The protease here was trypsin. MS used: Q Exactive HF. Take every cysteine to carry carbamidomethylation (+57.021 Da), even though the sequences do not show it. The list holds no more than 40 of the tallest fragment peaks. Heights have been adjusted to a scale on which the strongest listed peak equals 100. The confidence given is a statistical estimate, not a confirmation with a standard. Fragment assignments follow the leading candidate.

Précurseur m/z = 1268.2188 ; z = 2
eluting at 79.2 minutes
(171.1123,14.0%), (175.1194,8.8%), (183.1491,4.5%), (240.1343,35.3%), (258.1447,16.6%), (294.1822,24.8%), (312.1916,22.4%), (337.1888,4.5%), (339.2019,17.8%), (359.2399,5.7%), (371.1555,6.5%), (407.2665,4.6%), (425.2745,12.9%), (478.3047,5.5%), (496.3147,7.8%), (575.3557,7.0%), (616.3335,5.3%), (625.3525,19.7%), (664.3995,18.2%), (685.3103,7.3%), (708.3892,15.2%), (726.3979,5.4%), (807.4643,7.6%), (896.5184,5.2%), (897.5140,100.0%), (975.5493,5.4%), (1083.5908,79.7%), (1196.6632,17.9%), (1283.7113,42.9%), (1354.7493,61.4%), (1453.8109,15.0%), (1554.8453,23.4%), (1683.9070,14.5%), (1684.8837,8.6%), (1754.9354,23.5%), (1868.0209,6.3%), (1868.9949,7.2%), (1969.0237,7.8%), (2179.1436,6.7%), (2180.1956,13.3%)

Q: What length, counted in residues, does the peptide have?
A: Peptide length = 24 residues.

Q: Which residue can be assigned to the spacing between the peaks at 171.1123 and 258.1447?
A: It works out to 87.0324, which fits serine (S) (residue mass 87.0320).

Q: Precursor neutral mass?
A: Evaluating 2 × (m/z − 1.00728) gives 2534.423 Da.

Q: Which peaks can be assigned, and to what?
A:
  175.1194 y1
  359.2399 y3
  616.3335 y5
  897.5140 y8
  1083.5908 y9
  1196.6632 y10
  1283.7113 y11
  1354.7493 y12
  1453.8109 y13
  1554.8453 y14
  1683.9070 y15
  1754.9354 y16
  1868.0209 y17
  171.1123 b2
  258.1447 b3
  240.1343 b3-H2O
  339.2019 b4-H2O
  294.1822 internal PLT-H2O
  312.1916 internal PLT
  425.2745 internal PLTL
  496.3147 internal PLTLA
  625.3525 internal PLTLAE

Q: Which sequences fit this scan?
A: AVSVPLTLAETVASLWPALQELAR
Probability: 0.99